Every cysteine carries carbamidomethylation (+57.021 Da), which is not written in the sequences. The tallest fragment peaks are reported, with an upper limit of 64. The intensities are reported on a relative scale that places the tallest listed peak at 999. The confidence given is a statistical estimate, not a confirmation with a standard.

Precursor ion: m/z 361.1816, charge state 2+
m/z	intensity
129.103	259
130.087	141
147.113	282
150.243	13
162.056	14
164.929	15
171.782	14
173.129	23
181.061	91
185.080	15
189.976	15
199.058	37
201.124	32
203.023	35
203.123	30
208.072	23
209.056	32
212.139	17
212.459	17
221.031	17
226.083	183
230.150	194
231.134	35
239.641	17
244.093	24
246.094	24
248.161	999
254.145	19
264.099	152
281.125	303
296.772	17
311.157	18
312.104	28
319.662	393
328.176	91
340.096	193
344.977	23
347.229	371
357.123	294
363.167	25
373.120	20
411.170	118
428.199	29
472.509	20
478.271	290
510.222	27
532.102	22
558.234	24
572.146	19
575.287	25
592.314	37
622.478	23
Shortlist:
  ENMVTK [very strong]
PTMs: none
Monoisotopic mass: 720.3476 Da
Share of listed intensity explained: 62%
Backbone bonds with an ion: 5 of 5
Protein: Rho guanine nucleotide exchange factor 38 (ARHGEF38, Q9NXL2)
Taxon: Homo sapiens
Observed mass: 720.349 Da
Residues the ladder does not order: none
Peak assignments:
248.161,y2
347.229,y3
357.123,b3-H2O
478.271,y4
147.113,y1
129.103,y1-H2O
230.150,y2-H2O
226.083,b2-H2O
130.087,y1-NH3
592.314,y5
231.134,y2-NH3
201.124,VT internal
575.287,y5-NH3
244.093,b2
173.129,VT-CO internal
239.641,y4++

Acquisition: The sample analysed here came from Homo sapiens. Peptides were generated by digestion with trypsin. Fragmented using HCD.